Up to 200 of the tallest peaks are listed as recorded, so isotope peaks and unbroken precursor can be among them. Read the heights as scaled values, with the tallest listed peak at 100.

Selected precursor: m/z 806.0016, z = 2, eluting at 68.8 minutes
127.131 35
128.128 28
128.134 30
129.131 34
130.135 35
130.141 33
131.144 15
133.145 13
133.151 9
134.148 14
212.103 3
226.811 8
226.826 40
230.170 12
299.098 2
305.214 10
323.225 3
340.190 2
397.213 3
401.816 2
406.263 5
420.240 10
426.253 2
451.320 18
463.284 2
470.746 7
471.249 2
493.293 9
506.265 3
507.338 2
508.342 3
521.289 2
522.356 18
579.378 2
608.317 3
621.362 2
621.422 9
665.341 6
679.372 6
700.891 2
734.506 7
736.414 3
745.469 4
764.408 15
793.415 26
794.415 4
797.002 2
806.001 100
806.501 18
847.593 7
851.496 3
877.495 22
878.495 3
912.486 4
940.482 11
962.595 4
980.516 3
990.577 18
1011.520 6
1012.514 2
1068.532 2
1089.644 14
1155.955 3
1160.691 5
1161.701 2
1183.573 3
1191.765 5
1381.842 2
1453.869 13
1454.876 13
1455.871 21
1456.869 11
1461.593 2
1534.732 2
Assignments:
* 451.32 = y1 +K[+304.2071]
* 522.36 = y2 +A
* 621.42 = y3 +V
* 734.51 = y4 +L
* 847.59 = y5 +L
* 1191.77 = y9
* 420.24 = b1 +[+304.2071]-D
* 521.29 = b2 +T
* 608.32 = b3 +S
* 665.34 = b4 +G
* 764.41 = b5 +V
* 877.50 = b6 +L
* 990.58 = b7 +L
* 1089.64 = b8 +V
* 1160.69 = b9 +A
* 493.29 = a2
* 736.41 = a5
* 797.00 = precursor-H2O++
* 806.00 = precursor++
* 305.21 = cleaved tag
* 127.13 = tag reporter
* 128.13 = tag reporter
* 128.13 = tag reporter
* 129.13 = tag reporter
* 130.14 = tag reporter
* 130.14 = tag reporter
* 131.14 = tag reporter
* 133.15 = tag reporter
* 133.15 = tag reporter
* 134.15 = tag reporter
* 806.50 = precursor++ isotope
* 878.50 = b6 isotope
* 1161.70 = b9 isotope
Sequence: [+304.2071]-DTSGVLLVAK[+304.2071]
Probability correct: 99%
Alternatives: n/a
Modifications: a TMTpro tag on the N-terminus and a TMTpro tag on K10
Formula: C60[13C]14H129N13[15N]4O21
Calculated monoisotopic mass: 1609.9900 Da
Mass error: -0.8 ppm
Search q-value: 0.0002
Precursor neutral mass: 1609.989 Da
Order taken from the database: none

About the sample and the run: Proteolysis: trypsin. Run on Orbitrap Fusion Lumos.